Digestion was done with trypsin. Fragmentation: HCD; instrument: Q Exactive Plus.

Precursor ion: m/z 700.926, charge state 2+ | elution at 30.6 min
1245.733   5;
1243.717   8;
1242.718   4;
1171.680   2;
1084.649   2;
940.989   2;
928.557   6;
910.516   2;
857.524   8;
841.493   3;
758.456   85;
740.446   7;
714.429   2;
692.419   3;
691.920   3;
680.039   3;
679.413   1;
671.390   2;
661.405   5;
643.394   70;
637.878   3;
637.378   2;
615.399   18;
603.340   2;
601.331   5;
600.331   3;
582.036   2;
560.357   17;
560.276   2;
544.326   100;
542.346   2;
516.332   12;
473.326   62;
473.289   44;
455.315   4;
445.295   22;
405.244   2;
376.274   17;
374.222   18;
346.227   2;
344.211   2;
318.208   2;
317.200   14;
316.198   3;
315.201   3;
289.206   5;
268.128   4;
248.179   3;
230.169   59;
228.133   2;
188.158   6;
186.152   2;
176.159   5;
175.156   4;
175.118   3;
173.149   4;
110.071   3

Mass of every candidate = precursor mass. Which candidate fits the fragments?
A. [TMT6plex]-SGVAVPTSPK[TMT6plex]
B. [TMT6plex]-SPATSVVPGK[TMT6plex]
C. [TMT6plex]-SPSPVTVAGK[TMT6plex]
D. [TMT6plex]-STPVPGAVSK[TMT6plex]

Option: A; peptide: [TMT6plex]-SGVAVPTSPK[TMT6plex].

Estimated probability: 99%
Annotated peaks: 376.27 (y1 +K[TMT6plex]), 473.33 (y2 +P), 560.36 (y3 +S), 661.41 (y4 +T), 758.46 (y5 +P), 857.52 (y6 +V), 928.56 (y7 +A), 1084.65 (y9 +GV), 317.20 (b1 +[TMT6plex]-S), 374.22 (b2 +G), 473.29 (b3 +V), 544.33 (b4 +A), 643.39 (b5 +V), 740.45 (b6 +P), 841.49 (b7 +T), 455.32 (y2-H2O), 542.35 (y3-H2O), 910.52 (b8-H2O), 289.21 (a1), 346.23 (a2), 445.30 (a3), 516.33 (a4), 615.40 (a5), 691.92 (prec-H2O++), 692.42 (prec-NH3++), 228.13 (internal GVA), 230.17 (intact tag)